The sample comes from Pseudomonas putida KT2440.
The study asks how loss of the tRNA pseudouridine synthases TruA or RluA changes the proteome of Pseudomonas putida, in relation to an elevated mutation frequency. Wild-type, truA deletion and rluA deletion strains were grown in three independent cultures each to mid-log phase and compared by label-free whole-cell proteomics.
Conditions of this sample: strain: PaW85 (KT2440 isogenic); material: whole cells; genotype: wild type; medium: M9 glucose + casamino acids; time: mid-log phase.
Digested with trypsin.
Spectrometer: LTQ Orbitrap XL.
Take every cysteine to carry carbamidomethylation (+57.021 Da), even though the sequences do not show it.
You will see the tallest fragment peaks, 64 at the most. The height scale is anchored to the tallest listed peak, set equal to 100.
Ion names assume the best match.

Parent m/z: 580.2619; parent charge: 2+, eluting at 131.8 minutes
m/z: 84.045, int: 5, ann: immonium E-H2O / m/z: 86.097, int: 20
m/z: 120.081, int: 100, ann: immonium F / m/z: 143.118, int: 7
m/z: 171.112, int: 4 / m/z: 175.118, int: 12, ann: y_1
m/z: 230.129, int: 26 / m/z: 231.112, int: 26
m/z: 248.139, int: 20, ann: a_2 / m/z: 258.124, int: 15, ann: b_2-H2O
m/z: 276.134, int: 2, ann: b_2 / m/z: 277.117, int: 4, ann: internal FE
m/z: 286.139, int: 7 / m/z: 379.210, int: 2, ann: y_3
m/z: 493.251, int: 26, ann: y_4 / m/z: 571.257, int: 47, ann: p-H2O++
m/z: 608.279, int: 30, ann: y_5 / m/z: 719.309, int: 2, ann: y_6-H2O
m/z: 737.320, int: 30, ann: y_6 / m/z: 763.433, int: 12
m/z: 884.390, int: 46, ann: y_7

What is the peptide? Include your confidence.
- QFFEDNGFR (prob. 99%)